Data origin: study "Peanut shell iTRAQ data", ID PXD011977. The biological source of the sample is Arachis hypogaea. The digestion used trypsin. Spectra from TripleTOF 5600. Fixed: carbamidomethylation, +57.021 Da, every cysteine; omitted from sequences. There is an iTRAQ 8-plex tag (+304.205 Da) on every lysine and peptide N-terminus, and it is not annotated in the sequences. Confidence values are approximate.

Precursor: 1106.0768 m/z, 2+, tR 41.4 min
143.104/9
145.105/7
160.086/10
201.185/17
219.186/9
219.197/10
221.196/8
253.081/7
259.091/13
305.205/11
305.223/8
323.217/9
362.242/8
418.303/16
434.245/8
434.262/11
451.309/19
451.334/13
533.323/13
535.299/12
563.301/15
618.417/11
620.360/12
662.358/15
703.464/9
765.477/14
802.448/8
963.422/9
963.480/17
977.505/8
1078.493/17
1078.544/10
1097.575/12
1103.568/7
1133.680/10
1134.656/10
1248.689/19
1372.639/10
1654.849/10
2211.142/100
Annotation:
* 434.262 = b1
* 535.299 = a2
* 563.301 = b2
* 662.358 = b3
* 963.480 = b6
* 1078.493 = b7
* 1097.575 = parent-17^2
* 1133.680 = y7
* 1248.689 = y8
* 1372.639 = b9
ID: EEVGEDN(deam)FFLFGAK (more likely than not, 75%); else anything else (less likely, 25%)